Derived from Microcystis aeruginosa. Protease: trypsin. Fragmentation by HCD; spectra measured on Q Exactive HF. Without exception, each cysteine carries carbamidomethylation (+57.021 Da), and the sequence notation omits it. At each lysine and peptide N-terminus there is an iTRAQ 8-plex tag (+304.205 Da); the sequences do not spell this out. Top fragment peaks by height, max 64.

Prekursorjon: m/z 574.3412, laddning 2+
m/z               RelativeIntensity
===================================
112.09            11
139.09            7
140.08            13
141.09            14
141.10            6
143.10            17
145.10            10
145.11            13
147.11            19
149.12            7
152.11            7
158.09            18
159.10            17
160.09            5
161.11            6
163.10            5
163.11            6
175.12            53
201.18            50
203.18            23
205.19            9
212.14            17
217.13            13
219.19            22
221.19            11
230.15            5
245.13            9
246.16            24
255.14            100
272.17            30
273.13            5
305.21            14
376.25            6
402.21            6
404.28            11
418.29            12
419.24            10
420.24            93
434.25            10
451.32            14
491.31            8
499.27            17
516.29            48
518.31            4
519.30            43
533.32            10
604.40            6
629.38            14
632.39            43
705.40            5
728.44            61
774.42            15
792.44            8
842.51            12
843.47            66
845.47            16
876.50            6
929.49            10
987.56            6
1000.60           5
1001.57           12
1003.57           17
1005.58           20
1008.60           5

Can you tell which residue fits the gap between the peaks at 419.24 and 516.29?
Difference 97.05, in line with proline (P) (residue mass 97.05).

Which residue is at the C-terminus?
Arginine, i.e. R.

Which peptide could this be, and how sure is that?
DVIPFPR
Assignment confidence: 0.99

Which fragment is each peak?
175.12,y1+
272.17,y2+
419.24,y3+
516.29,y4+
629.38,y5+
728.44,y6+
420.24,b1+
519.30,b2+
632.39,b3+
876.50,b5+
158.09,y1-NH3+
255.14,y2-NH3+
402.21,y3-NH3+
499.27,y4-NH3+
491.31,a2+
604.40,a3+
217.13,int PF-CO
245.13,int PF
112.09,imm. R-NH3
305.21,whole tag

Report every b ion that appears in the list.
b1, b2, b3 and b5.